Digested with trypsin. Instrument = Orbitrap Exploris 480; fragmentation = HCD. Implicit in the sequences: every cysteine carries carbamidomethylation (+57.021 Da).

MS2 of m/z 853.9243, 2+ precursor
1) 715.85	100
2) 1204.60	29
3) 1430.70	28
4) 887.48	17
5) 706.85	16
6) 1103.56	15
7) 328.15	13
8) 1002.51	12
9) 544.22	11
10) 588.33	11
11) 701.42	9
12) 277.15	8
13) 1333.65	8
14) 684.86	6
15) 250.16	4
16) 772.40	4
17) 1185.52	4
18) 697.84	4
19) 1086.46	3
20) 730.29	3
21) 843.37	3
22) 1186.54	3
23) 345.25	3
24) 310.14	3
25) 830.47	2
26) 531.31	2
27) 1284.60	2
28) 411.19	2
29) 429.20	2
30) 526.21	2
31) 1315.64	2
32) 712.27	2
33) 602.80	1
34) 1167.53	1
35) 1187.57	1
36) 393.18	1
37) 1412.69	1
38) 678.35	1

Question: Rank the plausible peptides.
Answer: YLPETTDGELGGEVVK [very strong, 99%]

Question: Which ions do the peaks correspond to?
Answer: 277.15 [b2]; 310.14 [PET-H2O internal]; 328.15 [PET internal]; 345.25 [y3]; 429.20 [PETT internal]; 531.31 [y5]; 544.22 [PETTD internal]; 588.33 [y6]; 602.80 [y12++]; 701.42 [y7]; 706.85 [y14-H2O++]; 715.85 [y14++]; 772.40 [y15++]; 830.47 [y8]; 887.48 [y9]; 1002.51 [y10]; 1103.56 [y11]; 1187.57 [y12-NH3]; 1204.60 [y12]; 1315.64 [y13-H2O]; 1333.65 [y13]; 1412.69 [y14-H2O]; 1430.70 [y14]

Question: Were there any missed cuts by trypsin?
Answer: Count: 0.

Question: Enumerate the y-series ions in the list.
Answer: y3, y5, y6, y7, y8, y9, y10, y11, y12, y13, y14 and y15.